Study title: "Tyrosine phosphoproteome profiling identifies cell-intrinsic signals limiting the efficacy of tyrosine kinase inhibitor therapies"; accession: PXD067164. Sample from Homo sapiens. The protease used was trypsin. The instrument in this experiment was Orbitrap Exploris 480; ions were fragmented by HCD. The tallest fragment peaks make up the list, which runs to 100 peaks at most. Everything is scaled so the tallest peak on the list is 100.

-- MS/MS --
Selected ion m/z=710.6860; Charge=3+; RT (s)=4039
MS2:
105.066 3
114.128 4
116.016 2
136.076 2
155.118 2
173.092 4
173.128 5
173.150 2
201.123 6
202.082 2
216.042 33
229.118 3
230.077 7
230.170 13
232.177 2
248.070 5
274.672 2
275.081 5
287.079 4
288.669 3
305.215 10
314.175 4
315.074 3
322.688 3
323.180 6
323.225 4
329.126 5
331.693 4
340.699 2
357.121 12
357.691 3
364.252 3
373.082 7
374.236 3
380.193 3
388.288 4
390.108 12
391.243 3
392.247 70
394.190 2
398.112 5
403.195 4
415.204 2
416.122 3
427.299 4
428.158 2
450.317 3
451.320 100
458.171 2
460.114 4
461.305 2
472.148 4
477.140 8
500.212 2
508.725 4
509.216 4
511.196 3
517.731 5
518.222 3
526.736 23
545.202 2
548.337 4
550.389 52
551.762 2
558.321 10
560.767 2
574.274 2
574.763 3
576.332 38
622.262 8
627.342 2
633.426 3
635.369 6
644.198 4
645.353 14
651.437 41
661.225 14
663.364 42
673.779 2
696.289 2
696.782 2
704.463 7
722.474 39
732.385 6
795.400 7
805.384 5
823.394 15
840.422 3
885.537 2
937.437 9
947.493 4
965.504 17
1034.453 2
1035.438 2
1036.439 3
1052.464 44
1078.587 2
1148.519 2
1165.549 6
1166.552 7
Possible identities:
* [+304.2071]-SPSSC[+57.0215]NDLY[+79.9663]ATVK[+304.2071]	0.99
PTMs: a TMTpro tag on the N-terminus, carbamidomethylation on C5, phosphorylation on Y9 and a TMTpro tag on K13
Molecular formula: C76[13C]14H147N18[15N]4O32PS
Matched intensity: 79%
Bond coverage: 11 of 12
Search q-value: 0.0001
Species: Homo sapiens
Measured neutral mass: 2129.036 Da
Fragment ions: immonium Y at 136.076, internal AT at 173.092, internal TV-CO at 173.128, internal TV at 201.123, internal ND-CO at 202.082, immonium Y(ph) at 216.042, internal DL at 229.118, internal ND at 230.077, internal SC[+57.0215] at 248.070, internal C[+57.0215]N at 275.081, internal Y[+79.9663]A-CO at 287.079, intact tag at 305.215, internal Y[+79.9663]A at 315.074, internal LY[+79.9663]-CO at 329.126, internal LY[+79.9663] at 357.121, a1+ at 364.252, internal C[+57.0215]ND at 390.108, b1+ at 392.247, internal Y[+79.9663]AT-H2O at 398.112, internal Y[+79.9663]AT at 416.122, internal LY[+79.9663]A at 428.158, y1+ at 451.320, a2+ at 461.305, internal DLY[+79.9663] at 472.148, internal SC[+57.0215]ND at 477.140, a3+ at 548.337, y2+ at 550.389, b3-H2O+ at 558.321, b3+ at 576.332, y3-H2O+ at 633.426, a4+ at 635.369, b4-H2O+ at 645.353, y3+ at 651.437, internal PSSC[+57.0215]ND at 661.225, b4+ at 663.364, y4-H2O+ at 704.463, y4+ at 722.474, a5+ at 795.400, b5-H2O+ at 805.384, b5+ at 823.394, b6+ at 937.437, y5-H2O+ at 947.493, y5+ at 965.504, b7-H2O+ at 1034.453, b7-NH3+ at 1035.438, b7+ at 1052.464, y6+ at 1078.587, b8-NH3+ at 1148.519, b8+ at 1165.549, b8+ isotope at 1166.552